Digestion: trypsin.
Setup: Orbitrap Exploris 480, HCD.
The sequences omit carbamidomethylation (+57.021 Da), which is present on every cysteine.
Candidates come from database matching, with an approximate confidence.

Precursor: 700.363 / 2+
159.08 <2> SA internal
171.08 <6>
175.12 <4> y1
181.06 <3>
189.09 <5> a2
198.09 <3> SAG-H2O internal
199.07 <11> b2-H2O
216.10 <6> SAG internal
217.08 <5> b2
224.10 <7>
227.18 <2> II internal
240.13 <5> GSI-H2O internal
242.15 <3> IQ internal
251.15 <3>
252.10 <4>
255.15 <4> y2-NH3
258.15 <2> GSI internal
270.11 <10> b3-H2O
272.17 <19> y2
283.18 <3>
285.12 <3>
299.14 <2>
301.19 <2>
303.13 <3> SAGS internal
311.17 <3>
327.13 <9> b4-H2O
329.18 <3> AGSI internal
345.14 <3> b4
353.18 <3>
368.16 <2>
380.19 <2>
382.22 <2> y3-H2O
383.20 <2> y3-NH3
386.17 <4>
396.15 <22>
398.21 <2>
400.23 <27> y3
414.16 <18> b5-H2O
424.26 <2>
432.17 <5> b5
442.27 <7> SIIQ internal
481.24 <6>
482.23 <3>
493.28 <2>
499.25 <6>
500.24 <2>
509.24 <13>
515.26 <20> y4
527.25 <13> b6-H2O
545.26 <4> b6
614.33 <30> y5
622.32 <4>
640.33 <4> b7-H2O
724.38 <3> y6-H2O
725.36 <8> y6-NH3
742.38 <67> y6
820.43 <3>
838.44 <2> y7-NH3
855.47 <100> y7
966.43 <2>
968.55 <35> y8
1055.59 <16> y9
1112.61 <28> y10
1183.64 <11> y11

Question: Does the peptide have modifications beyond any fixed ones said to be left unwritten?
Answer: No, nothing to report.

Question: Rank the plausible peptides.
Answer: ESAGSIIQVDQPR
Certainty: near certain

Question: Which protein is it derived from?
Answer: Death-associated protein 1 (RvY_14043-1, A0A1D1VYG2, Ramazzottius varieornatus), residues 120 to 132.

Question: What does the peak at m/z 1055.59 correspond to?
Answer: The peak at m/z 1055.59 comes from y9, that is, the last 9 residues (SIIQVDQPR), charge 1+.

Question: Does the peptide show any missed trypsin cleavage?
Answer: No site was missed.